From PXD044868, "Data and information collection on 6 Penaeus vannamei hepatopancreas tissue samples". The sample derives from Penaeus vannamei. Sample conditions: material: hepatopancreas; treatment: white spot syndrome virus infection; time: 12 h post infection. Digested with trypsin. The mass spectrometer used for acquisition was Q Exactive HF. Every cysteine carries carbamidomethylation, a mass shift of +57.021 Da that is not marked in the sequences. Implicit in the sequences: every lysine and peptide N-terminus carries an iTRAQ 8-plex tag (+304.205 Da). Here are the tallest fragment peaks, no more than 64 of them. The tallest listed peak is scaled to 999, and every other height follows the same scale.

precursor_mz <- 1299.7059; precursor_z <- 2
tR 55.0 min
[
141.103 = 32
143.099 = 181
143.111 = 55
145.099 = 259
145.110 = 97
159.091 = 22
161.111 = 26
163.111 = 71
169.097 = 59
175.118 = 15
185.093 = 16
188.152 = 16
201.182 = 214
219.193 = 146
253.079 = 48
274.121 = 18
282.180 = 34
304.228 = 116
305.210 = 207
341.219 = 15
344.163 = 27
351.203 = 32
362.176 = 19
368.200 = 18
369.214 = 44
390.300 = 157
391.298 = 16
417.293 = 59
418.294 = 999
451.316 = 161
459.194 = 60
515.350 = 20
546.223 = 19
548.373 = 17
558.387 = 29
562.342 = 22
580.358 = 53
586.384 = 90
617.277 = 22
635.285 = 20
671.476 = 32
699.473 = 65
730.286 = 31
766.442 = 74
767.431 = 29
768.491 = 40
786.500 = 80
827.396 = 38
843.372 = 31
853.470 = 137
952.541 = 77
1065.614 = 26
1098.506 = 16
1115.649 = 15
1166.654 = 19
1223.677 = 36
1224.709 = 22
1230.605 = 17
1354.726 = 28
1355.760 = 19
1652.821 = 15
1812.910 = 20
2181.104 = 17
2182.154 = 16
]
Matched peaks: y1 +K (451.316), y2 +E (580.358), y3 +W (766.442), y4 +S (853.470), y5 +V (952.541), y6 +I (1065.614), y7 +T (1166.654), y8 +G (1223.677), y9 +M (1354.726), y13 (1812.910), y17 (2181.104), b1 +L (418.294), b2 +P (515.350), b3 +A (586.384), b4 +L (699.473), b5 +S (786.500), b8 +PTM (1115.649), y2-H2O (562.342), b5-H2O (768.491), a1 (390.300), a3 (558.387), a4 (671.476), int PA-CO (141.103), int PA (169.097), int SP (185.093), int PAL (282.180), int PALS (369.214), imm(W) (159.091), intact tag (305.210)
Best hit: LPALSPTMEMGTIVSWEK
How sure: confident
Could also be: -
Modified residues: only the fixed ones
Protein match: Acetyltransferase component of pyruvate dehydrogenase complex (C7M84_014357, A0A423STM9)
Species: Penaeus vannamei